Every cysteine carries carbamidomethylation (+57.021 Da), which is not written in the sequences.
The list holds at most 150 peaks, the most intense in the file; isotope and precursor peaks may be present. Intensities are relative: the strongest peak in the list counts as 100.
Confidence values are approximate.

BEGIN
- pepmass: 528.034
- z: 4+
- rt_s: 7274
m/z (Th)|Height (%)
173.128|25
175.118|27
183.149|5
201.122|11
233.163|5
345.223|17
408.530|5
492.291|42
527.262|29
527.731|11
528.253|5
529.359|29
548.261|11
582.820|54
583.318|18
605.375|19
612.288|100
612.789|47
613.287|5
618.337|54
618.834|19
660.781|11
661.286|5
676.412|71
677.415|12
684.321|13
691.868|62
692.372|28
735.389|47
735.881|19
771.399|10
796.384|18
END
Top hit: CHAIIHHPEQPIALFVAR
Conf.: strong, 90%
PTMs: only the fixed ones
Formula: C96H149N29O23S
Calculated mass: 2108.1102 Da
Cleavages seen: 7 of 17
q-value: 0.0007
From protein: DUF1513 domain-containing protein (PP_0908, Q88PE2)
Peak assignments:
175.118 → y1
345.223 → y3
408.530 → b10^3
492.291 → y4
548.261 → b9^2
605.375 → y5
612.288 → b10^2
612.789 → b10^2 isotope
613.287 → b10^2 2nd isotope
676.412 → y6
677.415 → y6 isotope

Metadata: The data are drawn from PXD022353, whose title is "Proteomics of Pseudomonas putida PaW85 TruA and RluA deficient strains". The material is from Pseudomonas putida KT2440. Recorded for this sample: strain: PaW85 (KT2440 isogenic); material: whole cells; genotype: rluA deletion; medium: M9 glucose + casamino acids; time: mid-log phase. Cleaved with trypsin. Instrument | LTQ Orbitrap XL.